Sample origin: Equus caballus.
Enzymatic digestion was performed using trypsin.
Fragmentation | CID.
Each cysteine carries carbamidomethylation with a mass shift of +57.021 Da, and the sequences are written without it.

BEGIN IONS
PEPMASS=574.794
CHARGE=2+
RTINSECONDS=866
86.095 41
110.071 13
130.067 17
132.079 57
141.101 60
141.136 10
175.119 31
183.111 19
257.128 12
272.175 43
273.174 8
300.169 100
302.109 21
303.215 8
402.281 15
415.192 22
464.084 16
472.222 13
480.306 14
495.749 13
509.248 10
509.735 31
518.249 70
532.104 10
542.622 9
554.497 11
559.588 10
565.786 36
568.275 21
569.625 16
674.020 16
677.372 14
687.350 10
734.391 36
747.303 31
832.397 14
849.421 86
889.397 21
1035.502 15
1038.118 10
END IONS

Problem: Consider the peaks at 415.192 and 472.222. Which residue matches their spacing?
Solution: The separation is 57.030, consistent with glycine (G) at residue mass 57.021.

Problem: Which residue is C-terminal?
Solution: Arginine, R.

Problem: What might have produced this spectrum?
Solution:
- LWDGSGMVKR: 99%

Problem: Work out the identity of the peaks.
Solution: y(1)+ (175.12), y(2)+ (303.22), y(3)+ (402.28), y(6)+ (677.37), y(7)+ (734.39), y(8)+ (849.42), y(9)+ (1035.50), y(9)++ (518.25), b(2)+ (300.17), b(3)+ (415.19), b(4)+ (472.22), b(7)+ (747.30), y(8)-NH3+ (832.40), y(9)-H2O++ (509.25), y(9)-NH3++ (509.74), a(2)+ (272.18), parent-H2O++ (565.79), immonium L/I (86.10)

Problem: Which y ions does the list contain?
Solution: y1, y2, y3, y6, y7, y8 and y9.